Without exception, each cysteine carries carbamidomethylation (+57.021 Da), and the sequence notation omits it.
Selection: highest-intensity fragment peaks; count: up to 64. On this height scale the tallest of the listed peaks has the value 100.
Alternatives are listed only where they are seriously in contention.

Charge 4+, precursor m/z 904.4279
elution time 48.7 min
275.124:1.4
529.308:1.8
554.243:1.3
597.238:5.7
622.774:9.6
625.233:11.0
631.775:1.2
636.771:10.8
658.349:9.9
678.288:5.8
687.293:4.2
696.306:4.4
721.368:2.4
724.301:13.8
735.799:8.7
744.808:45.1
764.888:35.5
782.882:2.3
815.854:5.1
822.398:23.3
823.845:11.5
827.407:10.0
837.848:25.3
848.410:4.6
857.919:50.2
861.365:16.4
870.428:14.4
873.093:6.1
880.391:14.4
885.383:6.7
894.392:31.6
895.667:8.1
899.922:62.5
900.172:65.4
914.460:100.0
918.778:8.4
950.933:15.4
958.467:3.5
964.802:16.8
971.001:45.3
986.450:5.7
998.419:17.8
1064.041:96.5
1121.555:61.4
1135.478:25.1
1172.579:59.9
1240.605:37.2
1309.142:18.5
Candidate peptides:
- (pyro)-QDFNHVHHHHTDWIIADSTSNIRPDELSGPR (0.99)
Modifications: cyclisation to pyroglutamate on the N-terminus | Theoretical neutral mass: 3613.6835 Da | Error: -0.3 ppm | Intensity explained: 87%
Annotation:
275.124:1.4 int HH
529.308:1.8 y5
554.243:1.3 none
597.238:5.7 a5
622.774:9.6 none
625.233:11.0 b5
631.775:1.2 none
636.771:10.8 b10 2+
658.349:9.9 y6
678.288:5.8 b11-H2O 2+
687.293:4.2 b11 2+
696.306:4.4 b17 3+
721.368:2.4 y13 2+
724.301:13.8 b6
735.799:8.7 b12-H2O 2+
744.808:45.1 b12 2+
764.888:35.5 y14 2+
782.882:2.3 none
815.854:5.1 none
822.398:23.3 y15 2+
823.845:11.5 none
827.407:10.0 y22 3+
837.848:25.3 b13 2+
848.410:4.6 none
857.919:50.2 y16 2+
861.365:16.4 b7
870.428:14.4 y8
873.093:6.1 y23 3+
880.391:14.4 none
885.383:6.7 b14-H2O 2+
894.392:31.6 b14 2+
895.667:8.1 none
899.922:62.5 p-H2O 4+
900.172:65.4 p-NH3 4+
914.460:100.0 y17 2+
918.778:8.4 y24 3+
950.933:15.4 b15 2+
958.467:3.5 none
964.802:16.8 none
971.001:45.3 y18 2+
986.450:5.7 b16 2+
998.419:17.8 b8
1064.041:96.5 y19 2+
1121.555:61.4 y20 2+
1135.478:25.1 b9
1172.579:59.9 none
1240.605:37.2 y22 2+
1309.142:18.5 y23 2+

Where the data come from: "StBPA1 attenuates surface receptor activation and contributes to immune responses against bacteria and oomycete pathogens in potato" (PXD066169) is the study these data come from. The sample comes from Solanum tuberosum. Conditions of this sample: material: recombinant protein (GST-StBPA) in vitro kinase reaction; treatment: MBP-StBAK1 kinase domain. Proteins were cut into peptides with trypsin. For these measurements the instrument was Q Exactive.